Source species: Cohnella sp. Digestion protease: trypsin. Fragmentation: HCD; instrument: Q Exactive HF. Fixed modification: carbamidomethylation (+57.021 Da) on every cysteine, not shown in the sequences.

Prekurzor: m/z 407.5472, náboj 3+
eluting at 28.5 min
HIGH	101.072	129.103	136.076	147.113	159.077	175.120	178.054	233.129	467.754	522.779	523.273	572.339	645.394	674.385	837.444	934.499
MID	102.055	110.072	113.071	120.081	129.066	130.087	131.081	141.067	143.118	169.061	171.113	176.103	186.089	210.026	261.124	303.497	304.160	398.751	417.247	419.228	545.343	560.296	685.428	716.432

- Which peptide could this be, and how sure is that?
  {"TGQPYEKIER": "99%"}

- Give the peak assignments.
  175.120: y1, 304.160: y2, 417.247: y3, 545.343: y4, 674.385: y5, 837.444: y6, 419.228: y6^2, 934.499: y7, 467.754: y7^2, 560.296: y9^2, 159.077: b2, 522.779: y8-H2O^2, 523.273: y8-NH3^2, 141.067: b2-H2O, 131.081: a2, 186.089: internal GQ, 233.129: internal PY-CO, 261.124: internal PY, 101.072: Imm-Q, 102.055: Imm-E, 136.076: Imm-Y